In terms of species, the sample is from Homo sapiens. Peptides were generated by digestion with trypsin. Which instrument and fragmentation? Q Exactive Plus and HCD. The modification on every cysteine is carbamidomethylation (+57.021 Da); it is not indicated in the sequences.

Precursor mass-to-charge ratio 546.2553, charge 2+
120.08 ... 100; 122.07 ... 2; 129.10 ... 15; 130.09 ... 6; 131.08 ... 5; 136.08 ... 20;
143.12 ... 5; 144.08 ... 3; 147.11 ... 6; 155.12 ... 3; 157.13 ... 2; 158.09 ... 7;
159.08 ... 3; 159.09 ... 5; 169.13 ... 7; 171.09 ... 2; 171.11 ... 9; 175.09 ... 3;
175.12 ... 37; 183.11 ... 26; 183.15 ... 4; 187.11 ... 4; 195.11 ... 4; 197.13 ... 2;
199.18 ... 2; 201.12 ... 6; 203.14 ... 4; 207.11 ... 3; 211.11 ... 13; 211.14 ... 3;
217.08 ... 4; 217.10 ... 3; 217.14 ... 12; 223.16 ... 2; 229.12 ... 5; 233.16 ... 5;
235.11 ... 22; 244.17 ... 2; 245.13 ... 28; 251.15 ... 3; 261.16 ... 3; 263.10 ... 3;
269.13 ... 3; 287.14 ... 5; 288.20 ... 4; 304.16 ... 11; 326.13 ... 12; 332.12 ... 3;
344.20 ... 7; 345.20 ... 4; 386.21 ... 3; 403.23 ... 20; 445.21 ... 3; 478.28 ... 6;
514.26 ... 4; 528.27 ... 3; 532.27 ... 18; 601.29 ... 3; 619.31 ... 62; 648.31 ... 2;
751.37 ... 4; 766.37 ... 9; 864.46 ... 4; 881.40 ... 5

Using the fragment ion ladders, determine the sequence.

The 2+ precursor ion, m/z 546.2553, has neutral mass 1090.496 Da.

In the y series, reading runs from the C-terminus and begins at water plus a proton (19.018):
y1 175.12: +156.10 = R
y2 304.16: +129.04 = E
y3 403.23: +99.07 = V
y4 532.27: +129.04 = E
y5 619.31: +87.04 = S
y6 766.37: +147.06 = F
y7 881.40: +115.03 = D
The last y ion falls 210.10 short of MH+, which corresponds to an unassigned stretch

b ladder (N-terminus first), start = proton (1.007):
b? 211.11: +210.10 = an unassigned stretch
b? 326.13: +115.02 = D

Partial sequence: [210.10 Da]DFSEVER.

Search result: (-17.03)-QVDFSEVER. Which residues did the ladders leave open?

210.10 = (-17.03)-QV (calculated 210.100)
The peptide's calculated mass is 1090.493 Da.

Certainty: 99%
Ion assignments:
Imm-F: 120.08
y1-17: 158.09
y1: 175.12
a2: 183.11
int(EV-28): 201.12
int(FS-28): 207.11
b2: 211.11
int(EV): 229.12
int(FS): 235.11
int(DF): 263.10
y2-17: 287.14
y2: 304.16
b3: 326.13
y3-17: 386.21
y3: 403.23
y4-18: 514.26
y4: 532.27
y5-18: 601.29
y5: 619.31
y6: 766.37
y7: 881.40